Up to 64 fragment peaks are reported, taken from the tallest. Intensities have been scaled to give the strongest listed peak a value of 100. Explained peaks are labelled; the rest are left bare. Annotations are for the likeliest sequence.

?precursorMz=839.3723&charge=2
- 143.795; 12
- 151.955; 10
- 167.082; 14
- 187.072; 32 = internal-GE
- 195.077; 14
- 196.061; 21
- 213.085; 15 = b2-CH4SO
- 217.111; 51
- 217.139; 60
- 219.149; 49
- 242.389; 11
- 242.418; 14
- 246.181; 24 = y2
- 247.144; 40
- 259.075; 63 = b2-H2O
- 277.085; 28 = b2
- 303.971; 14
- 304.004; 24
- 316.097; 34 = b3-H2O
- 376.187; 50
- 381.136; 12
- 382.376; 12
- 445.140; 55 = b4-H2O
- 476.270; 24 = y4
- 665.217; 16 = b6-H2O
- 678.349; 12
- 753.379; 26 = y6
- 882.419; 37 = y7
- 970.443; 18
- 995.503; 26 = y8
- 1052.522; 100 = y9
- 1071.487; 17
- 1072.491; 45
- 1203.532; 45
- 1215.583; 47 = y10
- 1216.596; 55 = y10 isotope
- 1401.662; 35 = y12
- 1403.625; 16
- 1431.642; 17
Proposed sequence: EM[+15.9949]GEYGLENYTEVK
ID confidence: 99%
PTMs: oxidation on M2 | Formula: C72H108N16O28S | Precursor error: +3.6 ppm | Explained intensity: 52% | Bond coverage: 8 of 13 | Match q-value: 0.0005 | Source protein: aldehyde dehydrogenase (NAD(+)) (aldh2.2, Q6TH48) | Species: Danio rerio | Observed mass: 1676.730 Da | Order not shown by the fragments: E1-M2, G3-E4, N9-Y10, T11-E12, V13-K14

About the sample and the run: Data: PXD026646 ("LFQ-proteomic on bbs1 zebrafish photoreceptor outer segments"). This sample is of Danio rerio origin. The sample: material: photoreceptor outer segments (retina); genotype: bbs1 knockout; time: adult, 5 months; extract: sucrose gradient enriched outer segments. The enzyme used for digestion was trypsin. MS/MS on Q Exactive HF, fragmentation by HCD.